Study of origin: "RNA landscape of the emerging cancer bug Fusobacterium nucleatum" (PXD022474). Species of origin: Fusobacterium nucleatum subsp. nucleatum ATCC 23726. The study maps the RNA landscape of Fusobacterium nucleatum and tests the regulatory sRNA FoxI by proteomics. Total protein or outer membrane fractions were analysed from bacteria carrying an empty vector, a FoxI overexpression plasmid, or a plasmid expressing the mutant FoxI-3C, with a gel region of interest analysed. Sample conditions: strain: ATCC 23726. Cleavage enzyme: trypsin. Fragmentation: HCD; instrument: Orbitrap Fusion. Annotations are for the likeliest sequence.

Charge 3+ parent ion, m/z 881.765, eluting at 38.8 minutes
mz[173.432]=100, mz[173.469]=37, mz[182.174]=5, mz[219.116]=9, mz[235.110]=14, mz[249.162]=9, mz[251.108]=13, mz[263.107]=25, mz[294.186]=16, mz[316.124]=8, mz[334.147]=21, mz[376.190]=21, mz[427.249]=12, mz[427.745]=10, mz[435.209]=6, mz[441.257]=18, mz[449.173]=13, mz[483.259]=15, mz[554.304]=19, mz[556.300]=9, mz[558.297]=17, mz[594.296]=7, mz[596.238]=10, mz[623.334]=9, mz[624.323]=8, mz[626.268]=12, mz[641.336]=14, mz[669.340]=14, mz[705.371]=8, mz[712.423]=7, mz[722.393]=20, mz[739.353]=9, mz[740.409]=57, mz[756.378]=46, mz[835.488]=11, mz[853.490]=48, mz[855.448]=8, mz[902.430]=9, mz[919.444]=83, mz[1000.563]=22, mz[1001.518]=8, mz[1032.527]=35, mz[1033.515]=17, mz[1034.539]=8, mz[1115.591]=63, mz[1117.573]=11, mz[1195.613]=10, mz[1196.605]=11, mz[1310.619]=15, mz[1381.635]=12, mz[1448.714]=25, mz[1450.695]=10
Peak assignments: 219.116 is internal-FA, 235.110 is internal-FD-CO, 251.108 is internal-YS, 263.107 is internal-FD, 294.186 is y2, 334.147 is internal-DFA, 376.190 is internal-LFD, 427.249 is b8^2+, 441.257 is y3, 449.173 is internal-DFAD, 483.259 is b4, 554.304 is b5, 558.297 is b10^2+, 641.336 is b6, 669.340 is y5, 722.393 is b7-H2O, 739.353 is y6-NH3, 740.409 is b7, 756.378 is y6, 835.488 is b8-H2O, 853.490 is b8, 902.430 is y7-NH3, 919.444 is y7, 1000.563 is b9, 1032.527 is y8, 1115.591 is b10, 1195.613 is y9, 1310.619 is y10, 1448.714 is b13
Possible sequences:
- [Delta:H(2)C(2)]-KQAEASVLFDFADYIYSNNFFK (80%)
- another sequence or form (20%)
Measured neutral mass: 2642.273 Da